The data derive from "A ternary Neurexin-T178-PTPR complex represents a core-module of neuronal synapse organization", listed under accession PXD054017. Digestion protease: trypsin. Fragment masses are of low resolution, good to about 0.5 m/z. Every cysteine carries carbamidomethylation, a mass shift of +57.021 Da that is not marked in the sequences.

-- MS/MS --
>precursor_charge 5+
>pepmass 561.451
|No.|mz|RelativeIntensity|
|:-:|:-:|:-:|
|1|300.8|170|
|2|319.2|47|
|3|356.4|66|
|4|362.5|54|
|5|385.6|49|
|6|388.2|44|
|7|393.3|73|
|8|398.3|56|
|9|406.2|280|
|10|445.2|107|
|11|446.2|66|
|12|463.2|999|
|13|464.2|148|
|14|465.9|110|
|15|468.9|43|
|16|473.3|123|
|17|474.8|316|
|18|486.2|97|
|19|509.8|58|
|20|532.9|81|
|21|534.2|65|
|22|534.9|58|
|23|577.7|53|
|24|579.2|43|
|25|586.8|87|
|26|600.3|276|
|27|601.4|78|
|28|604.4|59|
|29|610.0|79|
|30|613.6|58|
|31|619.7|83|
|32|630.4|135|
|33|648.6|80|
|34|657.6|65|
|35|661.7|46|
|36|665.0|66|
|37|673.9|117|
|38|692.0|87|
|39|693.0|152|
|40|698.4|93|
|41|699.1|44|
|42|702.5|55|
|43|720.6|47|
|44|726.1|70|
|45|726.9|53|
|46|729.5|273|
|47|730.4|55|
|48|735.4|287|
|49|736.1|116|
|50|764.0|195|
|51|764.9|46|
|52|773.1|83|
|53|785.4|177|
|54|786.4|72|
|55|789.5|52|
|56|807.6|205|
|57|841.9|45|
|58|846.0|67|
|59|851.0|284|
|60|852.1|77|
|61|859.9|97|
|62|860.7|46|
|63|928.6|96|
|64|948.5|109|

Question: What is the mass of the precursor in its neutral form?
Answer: Take the m/z, subtract 1.00728, multiply what remains by 5, and you get 2802.219 Da.

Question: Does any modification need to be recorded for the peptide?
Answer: None to report.

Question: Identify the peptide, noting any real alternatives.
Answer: SGQSSRGERHGSSSGSSSHYGQHGSGSR
Match probability: 99%
Lower-ranked matches: n/a

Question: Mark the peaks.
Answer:
300.8 y6++
319.2 y3
388.2 y4-H2O
406.2 y4
445.2 y5-H2O
463.2 y5
464.2 y5 isotope
473.3 b9++
474.8 y9++
586.8 y11++
600.3 y6
601.4 y6 isotope
630.4 y12++
673.9 y13++ or b20+++
692.0 b14-H2O++
702.5 y14++
729.5 b15++
764.0 b16-H2O++
773.1 b16++
785.4 y8
786.4 y8 isotope
807.6 b17-H2O++
851.0 b18-H2O++
859.9 b18++
928.6 b19++
948.5 y9

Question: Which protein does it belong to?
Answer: Hornerin (HRNR, Q86YZ3, Homo sapiens), residues 1200 to 1227.

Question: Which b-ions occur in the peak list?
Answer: b9, b15, b16, b18 and b19.

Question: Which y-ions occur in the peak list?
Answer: y3, y4, y5, y6, y8, y9, y11, y12 and y14.

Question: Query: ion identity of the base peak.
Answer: The ion y5 accounts for m/z 463.2: the last 5 residues (GSGSR), charge 1+.